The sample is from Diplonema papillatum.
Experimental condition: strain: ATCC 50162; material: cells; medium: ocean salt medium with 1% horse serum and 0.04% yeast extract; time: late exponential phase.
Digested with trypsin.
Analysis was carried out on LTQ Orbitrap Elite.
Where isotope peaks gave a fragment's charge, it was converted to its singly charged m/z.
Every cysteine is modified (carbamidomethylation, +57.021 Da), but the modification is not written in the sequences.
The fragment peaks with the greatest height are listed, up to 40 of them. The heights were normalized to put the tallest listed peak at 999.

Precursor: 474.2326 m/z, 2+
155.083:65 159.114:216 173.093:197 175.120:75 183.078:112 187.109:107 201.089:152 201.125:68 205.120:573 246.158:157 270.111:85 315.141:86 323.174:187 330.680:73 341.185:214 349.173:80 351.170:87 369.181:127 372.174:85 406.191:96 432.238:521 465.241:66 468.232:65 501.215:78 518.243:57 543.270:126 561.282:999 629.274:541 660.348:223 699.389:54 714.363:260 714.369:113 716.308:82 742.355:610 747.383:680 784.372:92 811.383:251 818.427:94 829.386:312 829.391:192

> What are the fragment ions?
175.120 = y1 | 246.158 = y2 | 432.238 = y3 | 561.282 = y4 | 660.348 = y5 | 330.680 = y5^2+ | 747.383 = y6 | 818.427 = y7 | 201.089 = b2 | 543.270 = y4-H2O | 183.078 = b2-H2O | 270.111 = b3-H2O | 369.181 = b4-H2O | 173.093 = a2 | 159.114 = internal SV-CO | 187.109 = internal SV

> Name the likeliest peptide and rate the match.
EASVEWAR
How sure: 0.99

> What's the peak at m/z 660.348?
The peak at m/z 660.348 is the ion y5, which here means the last 5 residues (VEWAR), charge 1+.

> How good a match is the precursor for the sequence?
The theoretical value, m/z 474.2327, yields a relative error of -0.2 ppm.

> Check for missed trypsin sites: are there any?
The peptide contains none.

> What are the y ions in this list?
y1, y2, y3, y4, y5, y6 and y7.